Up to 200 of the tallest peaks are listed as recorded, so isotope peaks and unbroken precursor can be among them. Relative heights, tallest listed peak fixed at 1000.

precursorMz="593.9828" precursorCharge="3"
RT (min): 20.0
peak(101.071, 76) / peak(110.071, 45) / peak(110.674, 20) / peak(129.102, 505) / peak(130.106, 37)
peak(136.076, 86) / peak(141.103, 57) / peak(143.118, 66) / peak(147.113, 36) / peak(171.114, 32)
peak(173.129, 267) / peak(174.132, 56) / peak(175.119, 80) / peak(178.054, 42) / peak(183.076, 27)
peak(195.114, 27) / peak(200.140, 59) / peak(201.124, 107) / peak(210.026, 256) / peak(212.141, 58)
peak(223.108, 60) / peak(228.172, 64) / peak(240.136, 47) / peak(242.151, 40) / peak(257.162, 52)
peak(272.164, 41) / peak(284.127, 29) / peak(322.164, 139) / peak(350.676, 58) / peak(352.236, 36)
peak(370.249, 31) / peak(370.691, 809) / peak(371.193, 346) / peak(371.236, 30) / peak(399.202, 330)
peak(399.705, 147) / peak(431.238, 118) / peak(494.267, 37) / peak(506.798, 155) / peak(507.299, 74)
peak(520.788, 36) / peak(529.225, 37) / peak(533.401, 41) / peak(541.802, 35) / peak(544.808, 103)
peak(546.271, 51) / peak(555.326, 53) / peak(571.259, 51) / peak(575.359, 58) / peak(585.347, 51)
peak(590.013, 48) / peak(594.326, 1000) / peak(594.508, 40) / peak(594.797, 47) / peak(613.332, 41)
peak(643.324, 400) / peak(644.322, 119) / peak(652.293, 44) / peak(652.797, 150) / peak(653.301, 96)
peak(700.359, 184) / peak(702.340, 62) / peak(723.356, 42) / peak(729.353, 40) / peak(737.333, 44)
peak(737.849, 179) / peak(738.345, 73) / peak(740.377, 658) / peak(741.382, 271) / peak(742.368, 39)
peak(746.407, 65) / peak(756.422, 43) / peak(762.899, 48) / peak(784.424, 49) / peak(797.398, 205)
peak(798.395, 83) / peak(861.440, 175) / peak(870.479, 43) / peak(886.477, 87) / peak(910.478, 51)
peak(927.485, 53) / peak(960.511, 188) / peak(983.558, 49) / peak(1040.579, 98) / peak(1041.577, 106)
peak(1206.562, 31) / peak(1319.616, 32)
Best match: [+57.0215]-AKIQDKEGIPPDQQR (low, 40%); AK[+57.0215]IQDKEGIPPDQQR (very low, 30%)
Assigned peaks under the best match:
| m/z | ion |
|---|---|
| 175.119 | y_1 +R |
| 431.238 | y_3 +QQ |
| 546.271 | y_4 +D |
| 643.324 | y_5 +P |
| 322.164 | y_5^2+ |
| 740.377 | y_6 +P |
| 370.691 | y_6^2+ |
| 910.478 | y_8 +GI |
| 257.162 | b_2 +[+57.0215]-AK |
| 370.249 | b_3 +I |
| 613.332 | b_5 +QD |
| 870.479 | b_7 +KE |
| 927.485 | b_8 +G |
| 1040.579 | b_9 +I |
| 520.788 | b_9^2+ |
| 723.356 | y_6-NH3 |
| 240.136 | b_2-NH3 |
| 352.236 | b_3-H2O |
| 101.071 | a_1 |
| 371.193 | y_6^2+ iso1 |
| 644.322 | y_5 iso1 |
| 741.382 | y_6 iso1 |
| 1041.577 | b_9 iso1 |

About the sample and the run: The specimen is from Mus musculus. Conditions of this sample: material: keratinocytes; genotype: Cre-inducible TurboID-MAP3K1 transgenic. Protein digestion was performed with trypsin. Fragment spectra were generated by HCD and measured on Orbitrap Eclipse.